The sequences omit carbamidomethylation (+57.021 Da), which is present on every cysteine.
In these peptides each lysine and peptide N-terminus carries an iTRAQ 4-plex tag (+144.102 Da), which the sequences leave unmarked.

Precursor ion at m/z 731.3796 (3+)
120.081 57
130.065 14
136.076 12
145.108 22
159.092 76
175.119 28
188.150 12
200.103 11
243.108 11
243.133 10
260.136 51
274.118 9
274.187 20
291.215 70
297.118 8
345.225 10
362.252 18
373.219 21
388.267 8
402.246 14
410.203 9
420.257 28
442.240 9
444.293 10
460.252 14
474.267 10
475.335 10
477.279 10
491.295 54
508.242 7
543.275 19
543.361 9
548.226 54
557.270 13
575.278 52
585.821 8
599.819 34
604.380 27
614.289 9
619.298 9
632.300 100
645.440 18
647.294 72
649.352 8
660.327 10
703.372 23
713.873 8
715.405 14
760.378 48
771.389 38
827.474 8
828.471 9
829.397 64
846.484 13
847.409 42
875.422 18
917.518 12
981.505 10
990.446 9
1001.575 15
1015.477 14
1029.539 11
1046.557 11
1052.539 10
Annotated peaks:
y1 +K	291.22
y2 +E	420.26
y3 +A	491.30
y4 +L	604.38
y6 +NQ	846.48
y7 +A	917.52
y8 +E	1046.56
b3 +CNE	548.23
b4 +V	647.29
b5 +L	760.38
b6 +S	847.41
y1-NH3	274.19
y2-H2O	402.25
y3-NH3	474.27
y5-NH3	715.41
y6-H2O	828.47
y8-NH3	1029.54
b6-H2O	829.40
b7-H2O	1015.48
a4	619.30
int(NQ)	243.11
int(LE)	243.13
int(SW)	274.12
immonium W	159.09
whole tag	145.11
Top candidate: CNEVLSWLEANQLAEK
Estimated probability: 99%
Other contenders: nothing close
Elemental formula: C90[13C]6H154N24[15N]2O30S
Precursor error: -0.8 ppm
Explained intensity: 49%
Bond coverage: 11 of 15
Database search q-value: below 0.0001
Neutral mass: 2191.117 Da
Stretches of unproven order: C1-E3, W7-L8, N11-Q12

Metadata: The sample under study is from Mus musculus. Sample details: material: sperm; itraq mix: Cmtm4 knockout and wild type. Enzymatic digestion was performed using trypsin. The instrument used was Q Exactive.